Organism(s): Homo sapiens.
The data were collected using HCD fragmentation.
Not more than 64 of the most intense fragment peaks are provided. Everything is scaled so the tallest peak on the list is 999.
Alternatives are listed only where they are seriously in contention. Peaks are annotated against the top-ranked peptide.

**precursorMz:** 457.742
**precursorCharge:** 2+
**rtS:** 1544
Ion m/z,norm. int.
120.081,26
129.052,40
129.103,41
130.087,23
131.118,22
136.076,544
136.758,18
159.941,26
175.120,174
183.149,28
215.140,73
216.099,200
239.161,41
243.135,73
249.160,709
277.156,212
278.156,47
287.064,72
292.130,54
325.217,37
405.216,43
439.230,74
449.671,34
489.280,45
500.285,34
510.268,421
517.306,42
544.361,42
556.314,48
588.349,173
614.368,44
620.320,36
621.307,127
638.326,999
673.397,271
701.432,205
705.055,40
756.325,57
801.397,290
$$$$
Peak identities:
136.08	imm Y
175.12	y1
249.16	a2
277.16	b2
292.13	internal YQ
405.22	b3
439.23	y3
510.27	y4
620.32	y5-H2O
621.31	y5-NH3
638.33	y5
801.40	y6
Assignment: IYQATYR
Match probability: 99%
Close rivals: none found
Mods: none | Chemical formula: C42H63N11O12 | Monoisotopic mass: 913.4658 Da | Bonds covered: 5 of 6 | From protein: Proteasome subunit beta type-5 (PSMB5, P28074) | Species: Homo sapiens | Order taken from the database: T5-Y6